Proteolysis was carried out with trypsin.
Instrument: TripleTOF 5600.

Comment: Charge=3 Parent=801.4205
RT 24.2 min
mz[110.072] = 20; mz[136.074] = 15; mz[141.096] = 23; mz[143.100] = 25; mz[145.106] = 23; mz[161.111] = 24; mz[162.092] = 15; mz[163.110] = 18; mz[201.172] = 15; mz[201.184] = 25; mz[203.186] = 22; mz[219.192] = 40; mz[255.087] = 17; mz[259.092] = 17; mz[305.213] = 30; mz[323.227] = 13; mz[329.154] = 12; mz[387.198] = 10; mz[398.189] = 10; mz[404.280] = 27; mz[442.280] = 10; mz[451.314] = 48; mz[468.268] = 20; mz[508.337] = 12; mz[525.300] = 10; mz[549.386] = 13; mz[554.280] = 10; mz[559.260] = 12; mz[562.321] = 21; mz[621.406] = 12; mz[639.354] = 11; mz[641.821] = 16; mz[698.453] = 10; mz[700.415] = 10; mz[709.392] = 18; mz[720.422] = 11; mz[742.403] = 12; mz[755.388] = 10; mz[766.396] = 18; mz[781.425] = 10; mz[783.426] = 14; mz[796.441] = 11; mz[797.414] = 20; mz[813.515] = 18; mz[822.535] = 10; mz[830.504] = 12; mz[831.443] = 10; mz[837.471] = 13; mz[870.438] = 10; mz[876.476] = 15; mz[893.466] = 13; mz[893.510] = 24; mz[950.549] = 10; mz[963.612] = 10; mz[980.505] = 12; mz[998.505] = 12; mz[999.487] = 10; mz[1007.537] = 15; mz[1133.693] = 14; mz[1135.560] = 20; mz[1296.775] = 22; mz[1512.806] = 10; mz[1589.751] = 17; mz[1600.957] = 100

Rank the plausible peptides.
[iTRAQ8plex]-GEAFGMTHFINPSNSGK[iTRAQ8plex] [confident, 99%]

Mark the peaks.
110.072 is imm H | 305.213 is intact tag | 451.314 is y1 | 508.337 is y2 | 562.321 is b3 | 641.821 is b9++ | 709.392 is b4 | 755.388 is b11++ | 766.396 is b5 | 796.441 is y5 | 876.476 is y6-NH3 | 893.510 is y6 | 980.505 is b7-H2O | 998.505 is b7 | 1007.537 is y7 | 1135.560 is b8 | 1589.751 is b12-NH3

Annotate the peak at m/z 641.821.
What appears at m/z 641.821 is b9++, namely the first 9 residues (GEAFGMTHF), charge 2+.

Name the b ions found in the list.
b3, b4, b5, b7, b8, b9 and b11.

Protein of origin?
Enoyl reductase (ER) domain-containing protein (Ahy_B03g067565, A0A445A786), residues 351 to 367.

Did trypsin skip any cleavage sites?
The peptide contains none.